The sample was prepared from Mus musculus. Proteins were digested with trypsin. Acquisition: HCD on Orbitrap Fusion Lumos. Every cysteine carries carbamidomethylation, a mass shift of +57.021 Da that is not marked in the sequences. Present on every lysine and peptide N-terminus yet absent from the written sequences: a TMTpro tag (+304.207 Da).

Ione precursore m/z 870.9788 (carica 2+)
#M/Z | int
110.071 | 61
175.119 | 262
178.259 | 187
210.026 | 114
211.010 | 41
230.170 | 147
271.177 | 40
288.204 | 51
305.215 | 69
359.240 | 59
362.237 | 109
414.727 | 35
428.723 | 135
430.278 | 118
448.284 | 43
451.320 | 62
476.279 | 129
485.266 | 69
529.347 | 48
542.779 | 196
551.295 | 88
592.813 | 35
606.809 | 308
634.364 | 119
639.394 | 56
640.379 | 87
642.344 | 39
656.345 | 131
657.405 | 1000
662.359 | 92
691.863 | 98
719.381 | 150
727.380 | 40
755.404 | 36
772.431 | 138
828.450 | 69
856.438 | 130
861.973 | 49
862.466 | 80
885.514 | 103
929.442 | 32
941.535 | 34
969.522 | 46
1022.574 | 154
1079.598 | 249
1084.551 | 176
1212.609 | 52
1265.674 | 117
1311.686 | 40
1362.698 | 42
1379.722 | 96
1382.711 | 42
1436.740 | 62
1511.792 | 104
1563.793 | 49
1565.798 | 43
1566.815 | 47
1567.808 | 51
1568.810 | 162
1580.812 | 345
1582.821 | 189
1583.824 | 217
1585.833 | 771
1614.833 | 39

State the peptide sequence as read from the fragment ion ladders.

The precursor m/z of 870.9788 at charge 2+ translates to a neutral mass of 1739.943 Da.

y-ion series, C-terminus onward, starting at 19.018 (water plus a proton):
y1 175.119: +156.101 = R
y2 288.204: +113.085 = L/I
y3 359.240: +71.036 = A
y4 430.278: +71.038 = A
y5 529.347: +99.069 = V
y6 657.405: +128.058 = Q
y7 772.431: +115.026 = D
y8 885.514: +113.083 = L/I
y9 1022.574: +137.060 = H
y10 1079.598: +57.024 = G
y11 1265.674: +186.076 = W
y12 1379.722: +114.048 = N
MH+ exceeds the last y ion by 361.23, corresponding to G with the terminal +304.21

With a proton (1.007) as the starting point, the b ladder from the N-terminus reads:
b1 362.237: +361.230 = G with the terminal +304.21
b2 476.279: +114.042 = N
b3 662.359: +186.080 = W
b4 719.381: +57.022 = G
b5 856.438: +137.057 = H
b6 969.522: +113.084 = L/I
b7 1084.551: +115.029 = D
b8 1212.609: +128.058 = Q
b9 1311.686: +99.077 = V
b10 1382.711: +71.025 = A
From the last b ion to the whole peptide (MH+ - H2O): 340.23 = a gap of unknown composition

So the match is GNWGHLDQVAALR, and its mass works out to 1739.939 Da. Caveat: nothing in these steps tells L from I.

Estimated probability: 99%
Ions assigned:
immonium H: 110.071
y1: 175.119
y2-NH3: 271.177
y2: 288.204
cleaved tag: 305.215
y3: 359.240
b1: 362.237
y4: 430.278
a2: 448.284
b2: 476.279
b6 2+: 485.266
y5: 529.347
b7 2+: 542.779
b8 2+: 606.809
a3: 634.364
y6-NH3: 640.379
b9 2+: 656.345
y6: 657.405
b3: 662.359
b10 2+: 691.863
b4: 719.381
b11 2+: 727.380
y7-NH3: 755.404
y7: 772.431
a5: 828.450
b5: 856.438
precursor-H2O 2+: 861.973
precursor-NH3 2+: 862.466
y8: 885.514
a6: 941.535
b6: 969.522
y9: 1022.574
y10: 1079.598
b7: 1084.551
b8: 1212.609
y11: 1265.674
b9: 1311.686
y12-NH3: 1362.698
y12: 1379.722
b10: 1382.711